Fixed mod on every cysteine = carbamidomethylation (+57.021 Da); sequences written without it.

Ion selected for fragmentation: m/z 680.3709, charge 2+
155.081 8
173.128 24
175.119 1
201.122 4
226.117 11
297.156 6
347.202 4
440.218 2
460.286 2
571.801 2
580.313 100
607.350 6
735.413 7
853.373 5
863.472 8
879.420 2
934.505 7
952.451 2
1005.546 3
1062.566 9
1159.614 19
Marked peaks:
m/z 155.081: int PG
m/z 173.128: a(2)
m/z 175.119: y(1)
m/z 201.122: b(2)
m/z 226.117: int PGA
m/z 297.156: int PGAA
m/z 347.202: y(3)
m/z 460.286: y(4)
m/z 571.801: y(11)-NH3²⁺
m/z 580.313: y(11)²⁺
m/z 607.350: y(5)
m/z 735.413: y(6)
m/z 863.472: y(7)
m/z 934.505: y(8)
m/z 1005.546: y(9)
m/z 1062.566: y(10)
m/z 1159.614: y(11)
ID: TVPGAAQQFLATR
Assignment confidence: confident, 99%
Modifications: none
Chemical formula: C60H98N18O18
Calculated mass: 1358.7306 Da
Precursor mass error: -2.5 ppm
Intensity explained: 95%
Cleavages seen: 10 of 12
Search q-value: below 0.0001
Species: Pseudomonas putida
Neutral mass: 1358.727 Da
Order not fixed by the main ion series: T1-V2, A11-T12

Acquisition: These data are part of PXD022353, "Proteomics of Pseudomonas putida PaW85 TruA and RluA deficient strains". Sample species: Pseudomonas putida KT2440. Sample details: strain: PaW85 (KT2440 isogenic); material: whole cells; genotype: wild type; medium: M9 glucose + casamino acids; time: mid-log phase. The digestion used trypsin. The mass spectrometer used for acquisition was LTQ Orbitrap XL.